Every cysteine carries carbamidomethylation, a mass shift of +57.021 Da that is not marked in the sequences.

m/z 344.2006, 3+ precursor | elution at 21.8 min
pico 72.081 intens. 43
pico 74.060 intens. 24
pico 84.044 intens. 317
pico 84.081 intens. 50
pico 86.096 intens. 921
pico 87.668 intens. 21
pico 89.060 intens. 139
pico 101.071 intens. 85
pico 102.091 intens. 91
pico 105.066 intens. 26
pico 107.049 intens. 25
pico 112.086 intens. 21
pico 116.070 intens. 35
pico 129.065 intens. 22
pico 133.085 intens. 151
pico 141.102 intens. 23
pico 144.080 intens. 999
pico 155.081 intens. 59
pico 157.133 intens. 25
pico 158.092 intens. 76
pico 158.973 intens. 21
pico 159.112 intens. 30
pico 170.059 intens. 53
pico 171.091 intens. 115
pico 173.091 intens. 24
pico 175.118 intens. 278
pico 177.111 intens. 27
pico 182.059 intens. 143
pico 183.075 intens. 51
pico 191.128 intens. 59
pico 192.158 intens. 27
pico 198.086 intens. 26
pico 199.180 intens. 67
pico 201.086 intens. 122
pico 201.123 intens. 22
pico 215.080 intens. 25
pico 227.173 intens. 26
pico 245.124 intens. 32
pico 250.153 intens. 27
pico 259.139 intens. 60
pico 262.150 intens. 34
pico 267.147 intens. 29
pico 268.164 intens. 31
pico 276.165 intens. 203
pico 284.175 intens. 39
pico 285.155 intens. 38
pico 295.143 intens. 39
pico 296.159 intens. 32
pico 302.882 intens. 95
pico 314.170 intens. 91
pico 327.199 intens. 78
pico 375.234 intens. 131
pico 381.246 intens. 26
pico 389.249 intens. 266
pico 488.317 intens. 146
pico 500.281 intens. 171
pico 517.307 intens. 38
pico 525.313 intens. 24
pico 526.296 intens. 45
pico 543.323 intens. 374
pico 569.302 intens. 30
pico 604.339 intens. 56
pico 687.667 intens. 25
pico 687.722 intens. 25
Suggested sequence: EALISQLTR
How sure: secure, 99%
Modifications: none | Elemental formula: C44H79N13O15 | Calculated mass: 1029.5819 Da | Precursor mass error: -1.8 ppm | Matched intensity: 44% | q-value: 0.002 | Neutral mass: 1029.580 Da | Order not fixed by the main ion series: E1-A2
What each peak is: {"immonium T": 74.06, "immonium E-H2O": 84.04, "immonium L/I": 86.10, "immonium Q": 101.07, "immonium R-NH3": 112.09, "y1-NH3+": 158.09, "a2+": 173.09, "y1+": 175.12, "b2-H2O+": 183.08, "b2+": 201.09, "y4-H2O++": 250.15, "y2-NH3+": 259.14, "y2+": 276.17, "b3-H2O+": 296.16, "b3+": 314.17, "y3+": 389.25, "y4-NH3+": 500.28, "y4+": 517.31, "y5+": 604.34}

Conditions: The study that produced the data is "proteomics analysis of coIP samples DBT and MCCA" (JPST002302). Organism of origin: Mus musculus. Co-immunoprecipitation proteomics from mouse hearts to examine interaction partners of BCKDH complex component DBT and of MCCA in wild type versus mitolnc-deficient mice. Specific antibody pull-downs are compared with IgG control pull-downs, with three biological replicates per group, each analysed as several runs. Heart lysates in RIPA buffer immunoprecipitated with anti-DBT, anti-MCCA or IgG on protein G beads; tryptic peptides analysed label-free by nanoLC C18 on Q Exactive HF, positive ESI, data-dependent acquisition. Sample details: genotype: wild type; treatment: anti-DBT antibody pull-down. Peptides were generated by digestion with trypsin. The fragments were produced by HCD.